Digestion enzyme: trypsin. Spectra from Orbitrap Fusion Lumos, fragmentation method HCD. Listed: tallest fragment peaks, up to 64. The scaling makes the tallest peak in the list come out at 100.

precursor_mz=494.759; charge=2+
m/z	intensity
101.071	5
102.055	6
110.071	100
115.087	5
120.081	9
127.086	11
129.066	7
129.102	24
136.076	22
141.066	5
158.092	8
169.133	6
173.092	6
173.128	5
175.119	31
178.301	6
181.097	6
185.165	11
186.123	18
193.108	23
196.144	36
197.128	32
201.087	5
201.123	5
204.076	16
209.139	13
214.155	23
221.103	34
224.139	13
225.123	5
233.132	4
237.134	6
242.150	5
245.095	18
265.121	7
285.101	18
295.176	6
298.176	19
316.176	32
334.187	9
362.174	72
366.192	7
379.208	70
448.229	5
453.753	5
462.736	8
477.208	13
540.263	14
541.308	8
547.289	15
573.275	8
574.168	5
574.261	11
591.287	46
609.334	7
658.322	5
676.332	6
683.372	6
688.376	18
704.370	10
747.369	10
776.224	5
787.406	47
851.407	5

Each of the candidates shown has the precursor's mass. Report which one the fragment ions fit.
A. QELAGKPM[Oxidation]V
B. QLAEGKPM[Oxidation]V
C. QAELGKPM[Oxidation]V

Option B: QLAEGKPM[Oxidation]V. The counts of b and y ions that match are 3 for A, 6 for B and 3 for C.

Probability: 95%
Annotation: a1 = 101.07, E immonium = 102.06, y2-CH4SO = 201.12, a2 = 214.16, b2-H2O = 224.14, b2-NH3 = 225.12, b2 = 242.15, y2 = 265.12, b3-H2O = 295.18, y3-CH4SO = 298.18, y3 = 362.17, y5 = 547.29, b6-H2O = 609.33, y6-H2O = 658.32, y6 = 676.33, y7-CH4SO = 683.37, y7 = 747.37